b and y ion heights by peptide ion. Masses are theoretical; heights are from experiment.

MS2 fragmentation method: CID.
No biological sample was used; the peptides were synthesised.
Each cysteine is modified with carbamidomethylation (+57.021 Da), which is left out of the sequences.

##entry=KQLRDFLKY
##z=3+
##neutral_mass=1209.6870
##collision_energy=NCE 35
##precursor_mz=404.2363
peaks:
mz=129.084 int=33 = b2++
mz=182.081 int=53 = y1
mz=212.134 int=1 = y3++
mz=257.161 int=1 = b2
mz=263.677 int=2 = b4++
mz=285.668 int=1 = y4++
mz=310.176 int=8 = y2
mz=321.190 int=10 = b5++
mz=343.181 int=1 = y5++
mz=370.245 int=1 = b3
mz=394.724 int=2 = b6++
mz=421.232 int=2 = y6++
mz=423.260 int=3 = y3
mz=451.266 int=17 = b7++
mz=477.774 int=58 = y7++
mz=526.346 int=1 = b4
mz=541.803 int=100 = y8++
mz=570.329 int=11 = y4
mz=641.373 int=2 = b5
mz=685.356 int=1 = y5
mz=788.441 int=1 = b6
mz=841.457 int=1 = y6
mz=901.525 int=17 = b7
mz=954.541 int=1 = y7

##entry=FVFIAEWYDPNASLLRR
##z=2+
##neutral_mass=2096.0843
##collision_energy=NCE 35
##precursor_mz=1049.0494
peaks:
mz=331.220 int=1 = y2
mz=394.213 int=3 = b3
mz=444.304 int=1 = y3
mz=463.780 int=7 = y8++
mz=507.297 int=1 = b4
mz=521.294 int=1 = y9++
mz=557.388 int=1 = y4
mz=578.334 int=2 = b5
mz=644.420 int=1 = y5
mz=695.865 int=6 = y11++
mz=707.376 int=6 = b6
mz=715.457 int=1 = y6
mz=760.386 int=1 = y12++
mz=829.500 int=1 = y7
mz=852.447 int=1 = y14++
mz=893.456 int=10 = b7
mz=926.553 int=100 = y8
mz=975.515 int=1 = y16++
mz=1041.580 int=1 = y9
mz=1056.519 int=4 = b8
mz=1171.546 int=11 = b9
mz=1204.643 int=1 = y10
mz=1268.599 int=1 = b10
mz=1382.642 int=1 = b11
mz=1390.723 int=1 = y11
mz=1453.679 int=1 = b12
mz=1519.765 int=1 = y12
mz=1540.711 int=1 = b13
mz=1590.802 int=1 = y13
mz=1766.879 int=1 = b15
mz=1850.955 int=1 = y15
mz=1922.980 int=1 = b16

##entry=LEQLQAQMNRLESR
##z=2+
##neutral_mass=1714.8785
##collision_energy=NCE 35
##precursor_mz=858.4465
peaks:
mz=243.134 int=1 = b2
mz=262.151 int=24 = y2
mz=371.193 int=15 = b3
mz=391.194 int=5 = y3
mz=453.235 int=1 = y7++
mz=484.277 int=6 = b4
mz=504.278 int=12 = y4
mz=517.264 int=1 = y8++
mz=552.783 int=7 = y9++
mz=612.335 int=4 = b5
mz=616.812 int=3 = y10++
mz=660.379 int=4 = y5
mz=663.353 int=1 = b11++
mz=673.354 int=6 = y11++
mz=683.372 int=4 = b6
mz=727.875 int=3 = b12++
mz=737.383 int=100 = y12++
mz=771.391 int=1 = b13++
mz=774.422 int=3 = y6
mz=801.904 int=6 = y13++
mz=811.431 int=4 = b7
mz=905.462 int=4 = y7
mz=942.471 int=2 = b8
mz=1033.521 int=3 = y8
mz=1056.514 int=2 = b9
mz=1104.558 int=4 = y9
mz=1212.615 int=20 = b10
mz=1232.616 int=2 = y10
mz=1325.699 int=7 = b11
mz=1345.700 int=1 = y11
mz=1454.742 int=80 = b12
mz=1473.759 int=1 = y12
mz=1541.774 int=11 = b13

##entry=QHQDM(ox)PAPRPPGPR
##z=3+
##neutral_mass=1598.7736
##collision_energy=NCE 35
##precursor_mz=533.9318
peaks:
mz=165.100 int=1 = y3++
mz=175.119 int=1 = y1
mz=197.595 int=1 = b3++
mz=255.109 int=1 = b4++
mz=262.153 int=1 = y5++
mz=266.125 int=2 = b2
mz=272.172 int=2 = y2
mz=329.193 int=1 = y3
mz=340.204 int=1 = y6++
mz=377.153 int=10 = b6++
mz=388.730 int=7 = y7++
mz=394.183 int=2 = b3
mz=412.671 int=1 = b7++
mz=424.248 int=2 = y8++
mz=426.246 int=2 = y4
mz=461.198 int=2 = b8++
mz=472.775 int=17 = y9++
mz=509.210 int=6 = b4
mz=523.299 int=23 = y5
mz=539.248 int=1 = b9++
mz=546.293 int=100 = y10++
mz=603.806 int=27 = y11++
mz=636.301 int=4 = b11++
mz=656.246 int=1 = b5
mz=664.812 int=1 = b12++
mz=667.835 int=61 = y12++
mz=679.400 int=2 = y6
mz=713.338 int=2 = b13++
mz=736.365 int=2 = y13++
mz=753.298 int=1 = b6
mz=776.453 int=1 = y7
mz=824.336 int=1 = b7
mz=847.490 int=1 = y8
mz=921.388 int=1 = b8
mz=1174.542 int=1 = b10

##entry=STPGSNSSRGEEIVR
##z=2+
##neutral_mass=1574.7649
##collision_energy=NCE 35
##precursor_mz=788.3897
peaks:
mz=274.187 int=6 = y2
mz=343.161 int=2 = b4
mz=387.271 int=42 = y3
mz=429.743 int=3 = y7++
mz=430.193 int=2 = b5
mz=437.704 int=2 = b9++
mz=473.259 int=5 = y8++
mz=516.314 int=67 = y4
mz=516.775 int=67 = y9++
mz=544.236 int=16 = b6
mz=573.797 int=9 = y10++
mz=595.258 int=3 = b12++
mz=617.313 int=7 = y11++
mz=631.268 int=2 = b7
mz=645.357 int=6 = y5
mz=651.800 int=7 = b13++
mz=694.350 int=100 = y13++
mz=701.334 int=3 = b14++
mz=702.378 int=43 = y6
mz=718.300 int=2 = b8
mz=744.874 int=8 = y14++
mz=858.479 int=4 = y7
mz=874.401 int=18 = b9
mz=931.423 int=3 = b10
mz=945.511 int=4 = y8
mz=1032.543 int=12 = y9
mz=1060.465 int=66 = b11
mz=1146.586 int=2 = y10
mz=1189.508 int=61 = b12
mz=1290.640 int=1 = y12
mz=1302.592 int=11 = b13
mz=1387.692 int=3 = y13
mz=1401.661 int=67 = b14

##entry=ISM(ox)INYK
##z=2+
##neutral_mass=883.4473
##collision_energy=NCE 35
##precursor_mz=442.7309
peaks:
mz=147.113 int=3 = y1
mz=201.123 int=23 = b2
mz=269.155 int=1 = y4++
mz=310.176 int=11 = y2
mz=342.673 int=8 = y5++
mz=348.159 int=8 = b3
mz=386.189 int=20 = y6++
mz=424.219 int=21 = y3
mz=461.243 int=4 = b4
mz=537.303 int=30 = y4
mz=575.286 int=4 = b5
mz=684.339 int=90 = y5
mz=738.349 int=4 = b6
mz=771.371 int=100 = y6